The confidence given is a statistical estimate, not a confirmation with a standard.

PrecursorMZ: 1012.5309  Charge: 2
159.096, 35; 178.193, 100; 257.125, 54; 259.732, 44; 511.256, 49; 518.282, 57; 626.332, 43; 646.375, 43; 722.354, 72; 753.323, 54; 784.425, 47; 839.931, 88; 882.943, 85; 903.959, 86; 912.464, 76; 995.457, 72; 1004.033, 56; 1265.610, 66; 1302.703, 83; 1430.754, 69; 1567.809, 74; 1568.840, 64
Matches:
1) TVQQHQMVNQALKEEIK (0.99)
Elemental formula: C86H146N26O28S
Precursor error: -2.4 ppm
Explained intensity: 67%
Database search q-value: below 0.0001
Species: Homo sapiens
Order not shown by the fragments: T1-V2, M7-A11, I16-K17
Assignments:
257.125	internal-QQ
518.282	y(4)
646.375	y(5)
722.354	b(6)
784.425	y(13)++
839.931	y(14)-NH3++
882.943	b(15)++
903.959	y(15)-NH3++
912.464	y(15)++
1004.033	prec-NH3++
1265.610	b(11)
1302.703	y(11)
1430.754	y(12)
1567.809	y(13)

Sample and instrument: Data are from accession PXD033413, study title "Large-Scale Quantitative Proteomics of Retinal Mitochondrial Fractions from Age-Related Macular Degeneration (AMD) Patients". The sample was prepared from Homo sapiens. Sample details: material: retinal pigment epithelium, organelle-enriched fraction; clinical group: early AMD (Minnesota Grading System stage 2). Enzyme: trypsin. Instrument | Orbitrap Fusion Lumos.